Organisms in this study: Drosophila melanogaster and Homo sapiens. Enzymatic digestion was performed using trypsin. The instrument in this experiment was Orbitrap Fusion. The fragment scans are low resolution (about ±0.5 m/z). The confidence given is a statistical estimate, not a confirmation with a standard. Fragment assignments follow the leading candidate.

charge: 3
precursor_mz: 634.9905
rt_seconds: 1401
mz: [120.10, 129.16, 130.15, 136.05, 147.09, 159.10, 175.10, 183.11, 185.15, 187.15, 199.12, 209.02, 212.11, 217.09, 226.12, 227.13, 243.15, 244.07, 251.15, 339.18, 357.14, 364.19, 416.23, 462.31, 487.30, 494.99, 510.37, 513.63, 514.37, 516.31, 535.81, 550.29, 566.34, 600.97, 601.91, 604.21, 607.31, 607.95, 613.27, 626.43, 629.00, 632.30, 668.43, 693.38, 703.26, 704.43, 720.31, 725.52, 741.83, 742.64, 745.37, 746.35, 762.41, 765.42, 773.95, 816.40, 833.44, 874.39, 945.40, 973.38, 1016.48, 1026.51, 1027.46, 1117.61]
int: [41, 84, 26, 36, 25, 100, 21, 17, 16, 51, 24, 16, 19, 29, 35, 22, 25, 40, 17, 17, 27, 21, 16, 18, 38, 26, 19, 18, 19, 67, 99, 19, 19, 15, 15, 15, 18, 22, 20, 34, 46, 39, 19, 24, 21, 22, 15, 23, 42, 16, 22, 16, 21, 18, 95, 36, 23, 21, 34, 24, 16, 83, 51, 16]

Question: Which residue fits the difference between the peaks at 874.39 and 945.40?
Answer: The difference is 71.01, which corresponds to alanine (A), residue mass 71.04.

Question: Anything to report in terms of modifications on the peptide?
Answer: Yes, record oxidation on M7.

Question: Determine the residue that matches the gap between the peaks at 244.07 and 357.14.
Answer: For a gap of 113.07, the match is leucine or isoleucine (L/I), with residue mass 113.08.

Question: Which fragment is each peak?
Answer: 175.10 y1 +R, 416.23 y3 +KL, 632.30 y5 +TD, 745.37 y6 +L, 874.39 y7 +E, 945.40 y8 +A, 1016.48 y9 +A, 1117.61 y10 +T, 668.43 y12^2 +AM[Oxidation], 725.52 y13^2 +N, 773.95 y14^2 +P, 516.31 y14^3, 244.07 b2 +QD, 357.14 b3 +L, 226.12 b2-H2O, 339.18 b3-H2O, 550.29 b5-H2O or y10-H2O^2, 629.00 precursor-H2O^3

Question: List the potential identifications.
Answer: QDLPNAM[Oxidation]TAAELTDKLR (near certain, 99%)